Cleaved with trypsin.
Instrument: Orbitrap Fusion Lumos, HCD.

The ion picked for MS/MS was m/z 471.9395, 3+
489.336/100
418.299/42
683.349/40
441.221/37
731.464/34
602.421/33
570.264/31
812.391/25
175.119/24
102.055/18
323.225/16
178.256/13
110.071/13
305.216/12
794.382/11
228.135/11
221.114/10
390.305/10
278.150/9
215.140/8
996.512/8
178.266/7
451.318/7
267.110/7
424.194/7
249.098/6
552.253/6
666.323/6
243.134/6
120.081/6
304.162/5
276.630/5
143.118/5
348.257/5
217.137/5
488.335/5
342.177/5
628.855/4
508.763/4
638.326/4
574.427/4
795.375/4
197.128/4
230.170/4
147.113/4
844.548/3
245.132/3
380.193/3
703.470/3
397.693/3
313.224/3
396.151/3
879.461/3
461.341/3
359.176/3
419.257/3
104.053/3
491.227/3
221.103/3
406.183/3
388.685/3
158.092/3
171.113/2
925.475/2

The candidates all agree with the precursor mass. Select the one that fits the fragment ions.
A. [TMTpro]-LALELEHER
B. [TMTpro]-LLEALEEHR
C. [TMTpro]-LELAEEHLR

Choice A ([TMTpro]-LALELEHER).

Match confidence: 99%
Fragment assignments:
| m/z | ion |
|---|---|
| 175.119 | y1 |
| 304.162 | y2 |
| 441.221 | y3 |
| 221.114 | y3++ |
| 570.264 | y4 |
| 683.349 | y5 |
| 342.177 | y5++ |
| 812.391 | y6 |
| 925.475 | y7 |
| 996.512 | y8 |
| 418.299 | b1 |
| 489.336 | b2 |
| 602.421 | b3 |
| 731.464 | b4 |
| 844.548 | b5 |
| 158.092 | y1-NH3 |
| 424.194 | y3-NH3 |
| 552.253 | y4-H2O |
| 276.630 | y4-H2O++ |
| 666.323 | y5-NH3 |
| 794.382 | y6-H2O |
| 397.693 | y6-H2O++ |
| 390.305 | a1 |
| 461.341 | a2 |
| 574.427 | a3 |
| 703.470 | a4 |
| 215.140 | int(LE-CO) |
| 243.134 | int(LE) |
| 249.098 | int(EH-H2O) |
| 267.110 | int(EH) |
| 380.193 | int(LEH) |
| 396.151 | int(EHE) |
| 102.055 | Imm-E |
| 110.071 | Imm-H |
| 305.216 | whole tag |